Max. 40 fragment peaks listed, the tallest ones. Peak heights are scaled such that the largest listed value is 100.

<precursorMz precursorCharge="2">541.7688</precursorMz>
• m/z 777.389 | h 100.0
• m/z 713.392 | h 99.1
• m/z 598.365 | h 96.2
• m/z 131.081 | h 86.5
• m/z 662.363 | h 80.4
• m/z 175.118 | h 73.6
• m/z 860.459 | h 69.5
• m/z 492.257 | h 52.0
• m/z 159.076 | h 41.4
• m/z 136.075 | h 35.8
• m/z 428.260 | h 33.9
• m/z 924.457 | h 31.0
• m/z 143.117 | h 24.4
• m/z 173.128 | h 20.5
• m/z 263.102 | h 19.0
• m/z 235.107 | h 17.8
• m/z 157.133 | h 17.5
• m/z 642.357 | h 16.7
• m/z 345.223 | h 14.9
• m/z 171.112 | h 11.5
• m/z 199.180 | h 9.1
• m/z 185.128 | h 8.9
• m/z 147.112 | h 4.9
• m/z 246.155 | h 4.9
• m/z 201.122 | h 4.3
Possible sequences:
1) SAFDGIM(ox)VAR	99%
Chemical formula: C46H75N13O15S
Intensity explained: 88%
Backbone bonds with an ion: 7 of 9
Residues the ladder does not order: S1-A2, G5-I6
Peaks accounted for: y(7) 777.389; y(7)-CH4SO 713.392; y(6)-CH4SO 598.365; a(2) 131.081; y(6) 662.363; y(1) 175.118; y(8)-CH4SO 860.459; y(4) 492.257; b(2) 159.076; y(4)-CH4SO 428.260; y(8) 924.457; GI-CO internal 143.117; FD internal 263.102; FD-CO internal 235.107; y(3) 345.223; GI internal 171.112; y(2) 246.155

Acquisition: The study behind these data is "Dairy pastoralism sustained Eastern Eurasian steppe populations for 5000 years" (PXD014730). Sample details: organism: Homo sapiens (ancient); material: dental calculus; extract: demineralized, SP3 protein extraction. Cleavage enzyme: trypsin. Data acquired on Q Exactive.